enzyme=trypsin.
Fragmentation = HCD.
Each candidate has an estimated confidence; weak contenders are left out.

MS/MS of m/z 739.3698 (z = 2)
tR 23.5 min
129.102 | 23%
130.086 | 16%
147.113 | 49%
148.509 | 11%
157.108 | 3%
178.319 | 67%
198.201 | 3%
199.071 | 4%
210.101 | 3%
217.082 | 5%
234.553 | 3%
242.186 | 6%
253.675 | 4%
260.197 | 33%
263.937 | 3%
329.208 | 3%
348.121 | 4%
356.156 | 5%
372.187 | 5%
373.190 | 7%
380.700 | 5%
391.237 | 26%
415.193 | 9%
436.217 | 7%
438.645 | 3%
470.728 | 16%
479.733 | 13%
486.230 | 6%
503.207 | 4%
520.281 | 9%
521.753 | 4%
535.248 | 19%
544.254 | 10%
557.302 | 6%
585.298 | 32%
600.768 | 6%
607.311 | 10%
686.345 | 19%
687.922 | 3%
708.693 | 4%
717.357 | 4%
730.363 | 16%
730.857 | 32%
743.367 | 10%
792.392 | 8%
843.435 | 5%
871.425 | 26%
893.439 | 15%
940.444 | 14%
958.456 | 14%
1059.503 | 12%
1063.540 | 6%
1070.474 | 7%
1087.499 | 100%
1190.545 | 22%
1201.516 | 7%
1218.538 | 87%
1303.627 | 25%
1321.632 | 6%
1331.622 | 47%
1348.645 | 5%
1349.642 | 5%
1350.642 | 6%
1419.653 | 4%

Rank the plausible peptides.
REEAVTGQSEMLK
Assignment confidence: secure

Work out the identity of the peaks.
1087.499 b10
1218.538 b11
147.113 y1
1331.622 b12
260.197 y2
585.298 b5
730.857 precursor-NH3 2+
391.237 y3
871.425 b8
1303.627 y12-H2O
129.102 y1-H2O
1190.545 a11
535.248 b10-H2O 2+
686.345 b6
470.728 b9-H2O 2+
730.363 precursor-H2O 2+
130.086 y1-NH3
893.439 y8
940.444 b9-H2O
958.456 b9
479.733 b9 2+
1059.503 a10
544.254 b10 2+
743.367 b7
607.311 y5
520.281 y4
415.193 b3
792.392 y7
1201.516 b11-NH3
436.217 b8 2+
1070.474 b10-NH3
242.186 y2-H2O
486.230 b4
1321.632 y12
600.768 b11-H2O 2+
557.302 a5
1063.540 y10
372.187 b7 2+
217.082 int SE
843.435 a8
348.121 int SEM
717.357 y6-H2O
199.071 int SE-H2O

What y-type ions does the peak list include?
y1, y2, y3, y4, y5, y7, y8, y10 and y12.